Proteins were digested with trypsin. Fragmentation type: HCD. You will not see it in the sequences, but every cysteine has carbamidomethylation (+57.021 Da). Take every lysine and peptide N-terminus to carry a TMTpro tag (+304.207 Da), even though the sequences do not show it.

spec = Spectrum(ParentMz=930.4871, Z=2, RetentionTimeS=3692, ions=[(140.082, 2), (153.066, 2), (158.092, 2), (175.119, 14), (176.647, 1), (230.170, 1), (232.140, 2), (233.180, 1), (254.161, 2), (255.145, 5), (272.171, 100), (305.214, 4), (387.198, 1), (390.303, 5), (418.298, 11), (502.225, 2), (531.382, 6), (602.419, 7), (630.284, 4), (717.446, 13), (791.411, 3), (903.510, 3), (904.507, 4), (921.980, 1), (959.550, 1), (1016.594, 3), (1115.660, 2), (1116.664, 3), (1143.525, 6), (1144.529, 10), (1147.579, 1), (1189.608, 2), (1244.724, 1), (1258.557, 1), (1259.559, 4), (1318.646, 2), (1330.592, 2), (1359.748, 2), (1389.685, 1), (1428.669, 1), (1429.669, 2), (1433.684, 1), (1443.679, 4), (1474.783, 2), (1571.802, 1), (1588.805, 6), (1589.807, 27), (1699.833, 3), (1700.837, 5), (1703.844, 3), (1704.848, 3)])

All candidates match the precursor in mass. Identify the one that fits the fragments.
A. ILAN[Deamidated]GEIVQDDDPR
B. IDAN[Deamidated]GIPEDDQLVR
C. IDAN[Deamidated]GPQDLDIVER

A
b and y ions with a match: 14 for A, 2 for B and 2 for C.

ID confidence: 99%
Ions assigned:
y1	175.119
y2	272.171
y3	387.198
y4	502.225
y10	1143.525
y11	1258.557
b1	418.298
b2	531.382
b3	602.419
b4	717.446
b6	903.510
b7	1016.594
b8	1115.660
b12	1588.805
y1-NH3	158.092
y2-H2O	254.161
y2-NH3	255.145
a1	390.303
precursor-NH3²⁺	921.980
cleaved tag	305.214
b8+i	1116.664